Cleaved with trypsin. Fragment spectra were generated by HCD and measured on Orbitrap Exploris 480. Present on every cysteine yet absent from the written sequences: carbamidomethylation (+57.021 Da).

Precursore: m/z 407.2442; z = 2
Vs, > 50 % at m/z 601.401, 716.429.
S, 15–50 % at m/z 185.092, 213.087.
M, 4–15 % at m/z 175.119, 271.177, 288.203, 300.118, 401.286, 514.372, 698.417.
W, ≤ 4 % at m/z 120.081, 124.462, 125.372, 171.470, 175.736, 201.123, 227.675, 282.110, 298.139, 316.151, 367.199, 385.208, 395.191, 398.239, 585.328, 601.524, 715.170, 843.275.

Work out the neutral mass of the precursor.
Take the m/z, subtract 1.00728, multiply what remains by 2, and you get 812.474 Da.

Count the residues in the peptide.
Its length is 7 residues.

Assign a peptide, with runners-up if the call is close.
PDSLLIR
Reliability: confident, 99%
Other candidates: n/a

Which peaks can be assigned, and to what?
175.12 -> y1, 288.20 -> y2, 401.29 -> y3, 514.37 -> y4, 601.40 -> y5, 716.43 -> y6, 213.09 -> b2, 300.12 -> b3, 271.18 -> y2-NH3, 698.42 -> y6-H2O, 282.11 -> b3-H2O, 395.19 -> b4-H2O, 185.09 -> a2, 398.24 -> p-H2O^2+, 201.12 -> internal-SL, 298.14 -> internal-DSL-H2O, 316.15 -> internal-DSL

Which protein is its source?
Adenylate kinase 2, mitochondrial (AK2, P54819), residues 131 to 137.